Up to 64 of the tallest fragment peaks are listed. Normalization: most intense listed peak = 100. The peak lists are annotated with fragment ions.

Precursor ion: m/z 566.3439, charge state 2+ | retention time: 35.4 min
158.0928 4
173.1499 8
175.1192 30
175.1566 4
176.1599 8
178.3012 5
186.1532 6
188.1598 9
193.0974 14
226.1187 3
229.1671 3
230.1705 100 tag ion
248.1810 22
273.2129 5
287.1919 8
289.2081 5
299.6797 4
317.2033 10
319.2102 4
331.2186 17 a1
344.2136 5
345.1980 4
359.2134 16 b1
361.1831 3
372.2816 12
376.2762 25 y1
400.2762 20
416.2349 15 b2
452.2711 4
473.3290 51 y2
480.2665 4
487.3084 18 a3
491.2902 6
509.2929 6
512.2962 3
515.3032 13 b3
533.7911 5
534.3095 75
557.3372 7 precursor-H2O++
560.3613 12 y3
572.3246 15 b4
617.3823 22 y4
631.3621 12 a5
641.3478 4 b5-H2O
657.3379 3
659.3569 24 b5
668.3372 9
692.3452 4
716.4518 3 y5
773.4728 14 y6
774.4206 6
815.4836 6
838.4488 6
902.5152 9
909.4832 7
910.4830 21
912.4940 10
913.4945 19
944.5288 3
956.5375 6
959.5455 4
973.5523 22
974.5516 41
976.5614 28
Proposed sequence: [+229.1629]-EGVGSPK[+229.1629]
Match probability: 0.99
Modified residues: a TMT 6/10/11-plex tag on the N-terminus and a TMT 6/10/11-plex tag on K7
Elemental formula: C44[13C]8H88N10[15N]2O15
Theoretical neutral mass: 1130.6701 Da
Precursor error: +2.8 ppm
Cleavages seen: 6 of 6
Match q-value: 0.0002
From protein: E3 ubiquitin-protein ligase UBR4 (Ubr4, A2AN08)
Protein's organism: Mus musculus
Neutral mass: 1130.673 Da

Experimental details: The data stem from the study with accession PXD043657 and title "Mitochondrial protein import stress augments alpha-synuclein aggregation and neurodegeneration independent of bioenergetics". This sample is of Mus musculus origin. Triton X-100 insoluble spinal cord fraction, EasyPep trypsin/Lys-C digestion, TMT labelling, pooled, high-pH reversed-phase fractionation into 8 fractions, 135 min nanoLC gradient, Orbitrap Fusion Lumos, MS2 at 50k resolution. Sample details: material: spinal cord, Triton X-100 insoluble fraction; extract: 0.5% Triton X-100 insoluble fraction. The digestion used trypsin. Instrument used: Orbitrap Fusion Lumos.